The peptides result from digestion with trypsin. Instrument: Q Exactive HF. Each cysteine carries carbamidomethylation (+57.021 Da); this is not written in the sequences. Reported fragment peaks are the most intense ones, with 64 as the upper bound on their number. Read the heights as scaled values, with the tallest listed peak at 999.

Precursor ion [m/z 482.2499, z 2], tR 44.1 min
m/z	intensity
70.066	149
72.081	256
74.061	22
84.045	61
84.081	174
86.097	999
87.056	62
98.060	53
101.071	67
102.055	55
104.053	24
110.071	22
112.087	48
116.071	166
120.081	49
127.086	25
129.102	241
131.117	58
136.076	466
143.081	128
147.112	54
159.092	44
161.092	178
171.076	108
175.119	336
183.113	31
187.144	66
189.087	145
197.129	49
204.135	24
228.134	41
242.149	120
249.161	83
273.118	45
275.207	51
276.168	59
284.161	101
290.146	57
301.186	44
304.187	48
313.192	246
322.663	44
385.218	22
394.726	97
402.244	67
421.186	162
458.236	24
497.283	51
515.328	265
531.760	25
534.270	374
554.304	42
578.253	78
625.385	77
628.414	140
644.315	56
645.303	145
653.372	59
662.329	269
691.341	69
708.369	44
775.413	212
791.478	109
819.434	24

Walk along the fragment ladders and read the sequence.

Precursor m/z = 482.2499, charge = 2+, neutral mass = 962.485 Da.

The y series is read from the C-terminus and starts from water plus a proton (19.018):
y1 175.119: +156.101 = R
y2 290.146: +115.027 = D
y3 421.186: +131.040 = M
y4 534.270: +113.084 = L/I
y5 662.329: +128.059 = Q
y6 775.413: +113.084 = L/I
The last y ion falls 188.08 short of MH+, which corresponds to possibly G + M, or S + T

Combined: [188.08 Da]LQLMDR. These steps give only the mass of each gap. Read L as L or I.

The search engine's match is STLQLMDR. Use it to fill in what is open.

188.08: ST, 188.080 by calculation
Calculated mass 962.486 Da; observed 962.485 Da.

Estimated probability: 99%
Ion assignments:
* 74.061 = imm. T
* 84.045 = imm. Q-NH3
* 86.097 = imm. L/I
* 101.071 = imm. Q
* 104.053 = imm. M
* 112.087 = imm. R-NH3
* 161.092 = a2
* 171.076 = b2-H2O
* 175.119 = y1
* 189.087 = b2
* 242.149 = internal LQ
* 273.118 = y2-NH3
* 284.161 = b3-H2O
* 290.146 = y2
* 322.663 = y5-H2O²⁺
* 421.186 = y3
* 534.270 = y4
* 644.315 = y5-H2O
* 645.303 = y5-NH3
* 662.329 = y5
* 775.413 = y6